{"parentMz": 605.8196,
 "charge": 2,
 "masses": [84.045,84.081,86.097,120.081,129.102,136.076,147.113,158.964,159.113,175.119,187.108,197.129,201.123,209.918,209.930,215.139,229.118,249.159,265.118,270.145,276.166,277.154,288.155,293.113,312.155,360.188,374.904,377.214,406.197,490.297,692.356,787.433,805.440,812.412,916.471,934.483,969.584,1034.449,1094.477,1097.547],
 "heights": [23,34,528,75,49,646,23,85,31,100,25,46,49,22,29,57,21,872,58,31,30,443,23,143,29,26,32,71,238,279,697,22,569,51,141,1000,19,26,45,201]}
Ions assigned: 175.12 y1 +R, 276.17 y2 +T, 377.21 y3 +T, 490.30 y4 +I, 692.36 y6 +SD, 805.44 y7 +I, 934.48 y8 +E, 1097.55 y9 +Y, 277.15 b2 +LY, 406.20 b3 +E, 360.19 y3-NH3, 787.43 y7-H2O, 916.47 y8-H2O, 249.16 a2, 197.13 int(IT-H2O), 201.12 int(IS), 215.14 int(IT), 229.12 int(DI), 265.12 int(YE-CO), 293.11 int(YE), 84.05 imm. E-H2O, 86.10 imm. L/I, 136.08 imm. Y
Leading candidate: LYEISDITTR
ID confidence: 99%
Runners-up: none
Mods: none; Chemical formula: C53H87N13O19; Monoisotopic mass: 1209.6241 Da; Error: +0.4 ppm; Explained intensity: 91%; Backbone bonds with an ion: 8 of 9; From protein: Uncharacterized protein (NVIE_014260, A0A060HQ38); Protein positions: 107-116; Measured neutral mass: 1209.625 Da; Order not fixed by the main ion series: S5-D6

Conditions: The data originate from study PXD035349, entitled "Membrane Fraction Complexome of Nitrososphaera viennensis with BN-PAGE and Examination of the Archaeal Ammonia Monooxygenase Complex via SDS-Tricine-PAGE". Taxonomy: Nitrososphaera viennensis EN76. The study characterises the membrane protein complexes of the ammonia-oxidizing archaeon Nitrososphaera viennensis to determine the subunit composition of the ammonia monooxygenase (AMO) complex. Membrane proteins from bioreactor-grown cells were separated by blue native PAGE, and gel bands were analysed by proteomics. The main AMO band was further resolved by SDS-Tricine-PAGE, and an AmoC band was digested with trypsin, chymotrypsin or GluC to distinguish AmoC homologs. Membrane fractions were isolated by ultracentrifugation, solubilised with DDM and separated by 3-12% BN-PAGE or 15% SDS-Tricine-PAGE. Gel bands were reduced, alkylated and digested with trypsin, chymotrypsin or GluC, then desalted on C18 StageTips. Analysis by nanoLC-MS/MS on a Q Exactive HF-X with HCD. Sample conditions: strain: EN76; material: membrane fraction; medium: freshwater medium with ammonium chloride and pyruvate; setting: continuous bioreactor culture; extract: n-dodecyl-beta-D-maltoside solubilised membrane proteins, gel bands. The proteins were cleaved with trypsin. The software merged each recognised isotope cluster into one peak at charge 1.